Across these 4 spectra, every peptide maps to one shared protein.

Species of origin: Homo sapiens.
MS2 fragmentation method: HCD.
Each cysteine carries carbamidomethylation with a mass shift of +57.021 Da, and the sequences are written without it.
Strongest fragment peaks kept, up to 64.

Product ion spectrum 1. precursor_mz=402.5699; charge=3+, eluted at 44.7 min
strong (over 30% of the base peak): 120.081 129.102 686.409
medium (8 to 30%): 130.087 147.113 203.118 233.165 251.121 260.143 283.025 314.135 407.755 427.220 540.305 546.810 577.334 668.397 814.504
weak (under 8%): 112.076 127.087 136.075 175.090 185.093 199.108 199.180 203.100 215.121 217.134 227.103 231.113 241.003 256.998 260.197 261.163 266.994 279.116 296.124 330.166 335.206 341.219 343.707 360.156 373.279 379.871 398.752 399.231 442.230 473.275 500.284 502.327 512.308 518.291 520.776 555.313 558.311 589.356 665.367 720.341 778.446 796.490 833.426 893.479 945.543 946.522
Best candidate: IFMKPSELLK
How sure: secure
Close rivals: -
Explained peaks: Imm-F 120.081, y1-H2O 129.102, y1-NH3 130.087, y1 147.113, int. PS 185.093, a2 233.165, int. FM-CO 251.121, int. MK 260.143, y2 260.197, b2 261.163, int. FM 279.116, int. PSE-H2O 296.124, int. PSE 314.135, int. SEL 330.166, y6++ 343.707, y3 373.279, y7-H2O++ 398.752, y7++ 407.755, int. PSEL 427.220, int. KPSE 442.230, y8++ 473.275, y4 502.327, int. PSELL 540.305, y9++ 546.810, y5 589.356, y6-H2O 668.397, y6 686.409, y7-H2O 796.490, y7 814.504, b7 833.426, y8 945.543

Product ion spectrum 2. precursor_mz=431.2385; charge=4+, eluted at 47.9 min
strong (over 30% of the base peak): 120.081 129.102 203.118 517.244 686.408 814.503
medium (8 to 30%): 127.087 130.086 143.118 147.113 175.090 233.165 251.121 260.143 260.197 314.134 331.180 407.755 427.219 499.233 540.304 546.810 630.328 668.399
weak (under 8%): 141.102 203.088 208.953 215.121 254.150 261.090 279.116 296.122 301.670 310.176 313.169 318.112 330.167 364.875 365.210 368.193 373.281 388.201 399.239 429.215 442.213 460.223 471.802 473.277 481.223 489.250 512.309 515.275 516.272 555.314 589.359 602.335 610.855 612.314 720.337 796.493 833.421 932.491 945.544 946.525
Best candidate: KAMEGIFMKPSELLK
How sure: secure
Close rivals: -
Explained peaks: Imm-F 120.081, y1-H2O 129.102, y1-NH3 130.086, y1 147.113, int. FM-CO 251.121, int. MK 260.143, y2 260.197, int. ME 261.090, int. FM 279.116, int. PSE-H2O 296.122, b3-H2O 313.169, int. PSE 314.134, int. MEG 318.112, int. SEL 330.167, b3 331.180, y9+++ 364.875, y9+++ 13C 365.210, y3 373.281, y7-NH3++ 399.239, y7++ 407.755, int. PSEL 427.219, b4-H2O 442.213, b4 460.223, y8++ 473.277, a5 489.250, b5-H2O 499.233, b5 517.244, int. PSELL 540.304, y9++ 546.810, y5 589.359, a6 602.335, b6-H2O 612.314, b6 630.328, y6-H2O 668.399, y6 686.408, y7-H2O 796.493, y7 814.503, y8 945.544

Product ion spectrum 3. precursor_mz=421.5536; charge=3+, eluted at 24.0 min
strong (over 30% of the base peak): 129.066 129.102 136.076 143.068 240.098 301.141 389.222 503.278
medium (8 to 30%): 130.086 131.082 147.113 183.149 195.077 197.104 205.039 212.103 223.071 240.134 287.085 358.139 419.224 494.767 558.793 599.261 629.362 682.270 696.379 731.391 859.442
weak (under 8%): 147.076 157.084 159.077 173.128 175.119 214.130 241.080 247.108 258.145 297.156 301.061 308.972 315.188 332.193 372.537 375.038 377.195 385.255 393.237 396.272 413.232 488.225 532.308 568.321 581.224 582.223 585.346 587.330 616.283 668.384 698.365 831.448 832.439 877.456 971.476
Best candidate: EQYGRPISGQK
How sure: secure
Close rivals: -
Explained peaks: y1-H2O 129.102, y1-NH3 130.086, Imm-Y 136.076, y1 147.113, b2-H2O 240.098, b2-NH3 241.080, y2-NH3 258.145, y6++ 315.188, y3 332.193, int. YGR 377.195, y7++ 393.237, y8-NH3++ 413.232, y4 419.224, y9-NH3++ 494.767, y9++ 503.278, y5 532.308, y10-NH3++ 558.793, b5-H2O 616.283, y6 629.362

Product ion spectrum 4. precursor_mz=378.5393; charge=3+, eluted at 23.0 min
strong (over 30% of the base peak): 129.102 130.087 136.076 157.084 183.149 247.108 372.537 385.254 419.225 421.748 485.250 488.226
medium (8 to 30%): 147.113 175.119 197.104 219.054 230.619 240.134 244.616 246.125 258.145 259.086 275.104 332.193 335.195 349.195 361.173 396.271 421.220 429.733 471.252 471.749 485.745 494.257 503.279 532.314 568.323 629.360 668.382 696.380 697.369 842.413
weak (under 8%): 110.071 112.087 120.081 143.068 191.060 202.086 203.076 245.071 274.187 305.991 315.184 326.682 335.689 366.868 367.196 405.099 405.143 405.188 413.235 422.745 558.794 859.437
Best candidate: QYGRPISGQK
How sure: secure
Close rivals: -
Explained peaks: Imm-R-NH3 112.087, y1-H2O 129.102, y1-NH3 130.087, Imm-Y 136.076, y1 147.113, b4-NH3++ 244.616, y2-NH3 258.145, b2-NH3 275.104, y6++ 315.184, y3 332.193, b6-H2O++ 349.195, precursor-H2O+++ 372.537, y8-NH3++ 413.235, y4 419.225, b8-H2O++ 421.220, y8++ 421.748, b9-H2O++ 485.250, b9-NH3++ 485.745, b4-NH3 488.226, b9++ 494.257, y9++ 503.279, y5 532.314, y6 629.360, b6-H2O 697.369, b8-NH3 842.413, b8 859.437

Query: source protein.
Stromal cell-derived factor 2 (SDF2, Q99470).

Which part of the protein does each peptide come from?
EQYGRPISGQK (164-174), QYGRPISGQK (165-174), KAMEGIFMKPSELLK (189-203), IFMKPSELLK (194-203).

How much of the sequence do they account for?
Residue count: 26 covered of 211 total (12%).